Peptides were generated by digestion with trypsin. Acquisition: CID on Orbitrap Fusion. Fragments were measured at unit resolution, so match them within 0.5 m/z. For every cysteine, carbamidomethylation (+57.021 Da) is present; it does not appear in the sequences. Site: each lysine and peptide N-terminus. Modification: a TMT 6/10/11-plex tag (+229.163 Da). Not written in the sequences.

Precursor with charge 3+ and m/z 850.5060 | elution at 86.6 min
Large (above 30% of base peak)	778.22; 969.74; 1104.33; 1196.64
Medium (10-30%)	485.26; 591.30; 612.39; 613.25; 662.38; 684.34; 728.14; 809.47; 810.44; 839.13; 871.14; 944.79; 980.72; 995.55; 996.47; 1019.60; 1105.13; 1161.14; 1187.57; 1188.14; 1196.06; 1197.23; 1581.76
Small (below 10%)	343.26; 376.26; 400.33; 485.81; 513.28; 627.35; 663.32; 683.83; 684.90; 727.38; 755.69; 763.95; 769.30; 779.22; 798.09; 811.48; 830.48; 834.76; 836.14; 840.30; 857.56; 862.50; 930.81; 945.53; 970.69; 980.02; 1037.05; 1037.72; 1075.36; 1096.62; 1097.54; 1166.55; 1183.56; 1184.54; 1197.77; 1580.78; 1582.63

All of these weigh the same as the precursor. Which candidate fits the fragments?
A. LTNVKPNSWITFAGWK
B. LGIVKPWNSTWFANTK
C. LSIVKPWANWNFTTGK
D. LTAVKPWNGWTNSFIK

B: LGIVKPWNSTWFANTK. Matches (b and y ions) = 7 for A, 24 for B, 6 for C and 5 for D.

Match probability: 99%
Peak labels:
* 343.26 = b1
* 376.26 = y1
* 400.33 = b2
* 485.26 = a3 or b5²⁺
* 513.28 = b3
* 591.30 = y3
* 612.39 = b4
* 662.38 = y4
* 663.32 = y4 13C
* 684.34 = b8²⁺
* 727.38 = b9²⁺
* 769.30 = b10-H2O²⁺ or b10-NH3²⁺
* 778.22 = b10²⁺
* 809.47 = y5
* 810.44 = y5 13C
* 871.14 = b11²⁺
* 944.79 = b12²⁺
* 969.74 = y12²⁺ or b5
* 980.02 = b13²⁺
* 995.55 = y6
* 1037.05 = b14²⁺
* 1096.62 = y7
* 1104.33 = y15²⁺
* 1166.55 = y8-NH3
* 1183.56 = y8
* 1580.78 = y11